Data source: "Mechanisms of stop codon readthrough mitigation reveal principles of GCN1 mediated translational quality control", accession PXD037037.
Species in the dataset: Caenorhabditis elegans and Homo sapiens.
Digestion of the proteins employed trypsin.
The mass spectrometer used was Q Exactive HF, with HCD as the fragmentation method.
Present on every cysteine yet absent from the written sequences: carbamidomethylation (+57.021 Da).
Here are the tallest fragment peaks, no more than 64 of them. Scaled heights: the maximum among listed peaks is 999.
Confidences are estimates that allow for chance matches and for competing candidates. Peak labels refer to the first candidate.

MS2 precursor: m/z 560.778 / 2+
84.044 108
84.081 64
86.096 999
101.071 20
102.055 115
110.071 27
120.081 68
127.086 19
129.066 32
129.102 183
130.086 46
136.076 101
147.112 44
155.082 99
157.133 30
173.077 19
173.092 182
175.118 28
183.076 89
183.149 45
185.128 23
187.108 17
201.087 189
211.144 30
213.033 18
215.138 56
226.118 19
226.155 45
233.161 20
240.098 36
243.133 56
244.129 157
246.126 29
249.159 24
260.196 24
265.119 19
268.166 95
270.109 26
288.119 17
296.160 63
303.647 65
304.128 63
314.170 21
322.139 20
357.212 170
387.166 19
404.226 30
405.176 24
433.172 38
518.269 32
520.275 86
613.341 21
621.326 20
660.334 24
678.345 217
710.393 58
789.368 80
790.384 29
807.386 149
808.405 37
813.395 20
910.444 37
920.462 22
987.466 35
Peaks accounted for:
147.112,y(1)
244.129,y(2)
357.212,y(3)
520.275,y(4)
621.326,y(5)
678.345,y(6)
807.386,y(7)
920.462,y(8)
201.087,b(2)
314.170,b(3)
129.102,y(1)-H2O
130.086,y(1)-NH3
226.118,y(2)-H2O
660.334,y(6)-H2O
789.368,y(7)-H2O
183.076,b(2)-H2O
296.160,b(3)-H2O
102.055,a(1)
173.092,a(2)
157.133,int AI-CO
185.128,int AI
215.138,int IE-CO
243.133,int IE
265.119,int TY
270.109,int EGT-H2O
288.119,int EGT
304.128,int GTY-H2O
322.139,int GTY
84.044,immonium E-H2O
84.081,immonium K-NH3
86.096,immonium L/I
136.076,immonium Y
Likeliest peptide: EAIEGTYID[Dehydrated]K 90%
Mods: dehydration on D9 | Calculated monoisotopic mass: 1119.5448 Da | Backbone bonds with an ion: 8 of 9 | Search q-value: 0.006